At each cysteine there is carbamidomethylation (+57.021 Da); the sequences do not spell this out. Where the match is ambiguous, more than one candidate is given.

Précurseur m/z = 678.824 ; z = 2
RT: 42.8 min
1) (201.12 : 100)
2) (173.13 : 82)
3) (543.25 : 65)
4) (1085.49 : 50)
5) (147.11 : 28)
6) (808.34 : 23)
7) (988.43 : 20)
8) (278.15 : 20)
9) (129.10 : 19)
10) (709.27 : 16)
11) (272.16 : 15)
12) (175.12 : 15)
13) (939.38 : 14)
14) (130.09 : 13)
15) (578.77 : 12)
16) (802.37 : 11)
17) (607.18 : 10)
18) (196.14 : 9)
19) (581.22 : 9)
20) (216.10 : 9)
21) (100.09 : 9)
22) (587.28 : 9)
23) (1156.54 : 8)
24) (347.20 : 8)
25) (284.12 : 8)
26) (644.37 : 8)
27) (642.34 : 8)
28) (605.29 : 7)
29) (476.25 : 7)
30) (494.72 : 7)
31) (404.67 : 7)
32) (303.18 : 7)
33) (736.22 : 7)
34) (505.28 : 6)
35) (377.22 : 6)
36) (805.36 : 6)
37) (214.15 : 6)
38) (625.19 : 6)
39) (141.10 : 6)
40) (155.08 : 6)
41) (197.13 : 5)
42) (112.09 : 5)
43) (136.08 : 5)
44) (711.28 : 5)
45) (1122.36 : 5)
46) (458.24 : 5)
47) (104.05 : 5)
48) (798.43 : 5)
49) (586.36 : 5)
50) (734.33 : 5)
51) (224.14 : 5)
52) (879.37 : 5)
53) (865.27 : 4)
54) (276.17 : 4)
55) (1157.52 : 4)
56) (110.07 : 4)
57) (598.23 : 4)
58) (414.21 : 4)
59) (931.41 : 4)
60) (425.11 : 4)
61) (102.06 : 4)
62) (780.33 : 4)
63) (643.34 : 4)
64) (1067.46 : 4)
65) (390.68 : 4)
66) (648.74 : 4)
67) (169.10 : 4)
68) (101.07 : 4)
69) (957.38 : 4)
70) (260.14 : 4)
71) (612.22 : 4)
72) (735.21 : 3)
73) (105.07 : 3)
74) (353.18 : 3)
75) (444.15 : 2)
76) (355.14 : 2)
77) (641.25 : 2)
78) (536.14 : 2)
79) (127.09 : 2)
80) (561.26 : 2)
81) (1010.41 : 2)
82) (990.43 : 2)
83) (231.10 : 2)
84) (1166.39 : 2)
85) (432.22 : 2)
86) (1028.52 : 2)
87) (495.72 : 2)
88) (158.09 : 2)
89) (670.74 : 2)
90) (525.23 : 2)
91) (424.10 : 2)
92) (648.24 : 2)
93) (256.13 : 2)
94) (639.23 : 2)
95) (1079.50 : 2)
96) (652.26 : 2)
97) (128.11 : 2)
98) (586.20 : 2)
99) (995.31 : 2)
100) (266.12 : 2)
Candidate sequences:
  SLAPGECHQVMK: confident
Theoretical neutral mass: 1355.6326 Da
Matched intensity: 64%
Cleavages seen: 10 of 11
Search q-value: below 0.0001
Source protein: Microtubule-actin cross-linking factor 1, isoforms 1/2/3/4 (Macf1, Q9QXZ0)
Location: 980-991
Observed mass: 1355.633 Da
Order not shown by the fragments: S1-L2
Peaks accounted for: 101.07 -> immonium Q | 102.06 -> immonium E | 104.05 -> immonium M | 110.07 -> immonium H | 127.09 -> int. PG-CO | 129.10 -> y1-H2O+ | 130.09 -> y1-NH3+ | 141.10 -> int. AP-CO | 147.11 -> y1+ | 155.08 -> int. PG | 169.10 -> int. AP | 173.13 -> a2+ | 201.12 -> b2+ | 260.14 -> y2-H2O+ | 266.12 -> int. HQ | 272.16 -> b3+ | 278.15 -> y2+ | 284.12 -> int. PGE | 377.22 -> y3+ | 444.15 -> int. PGEC | 494.72 -> y8++ | 505.28 -> y4+ | 543.25 -> y9++ | 578.77 -> y10++ | 581.22 -> int. PGECH | 642.34 -> y5+ | 709.27 -> int. PGECHQ | 802.37 -> y6+ | 931.41 -> y7+ | 988.43 -> y8+ | 1067.46 -> y9-H2O+ | 1079.50 -> b10+ | 1085.49 -> y9+ | 1156.54 -> y10+

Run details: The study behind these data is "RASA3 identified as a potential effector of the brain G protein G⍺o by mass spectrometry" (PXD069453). The specimen is from Mus musculus. Experimental condition: material: whole brain lysate immunoprecipitate; treatment: anti-Gαo IP, GTPγS; dose: 100 µM nucleotide; extract: gel plug in-gel tryptic digest. The sample was digested using trypsin. Instrument of acquisition: Q Exactive Plus.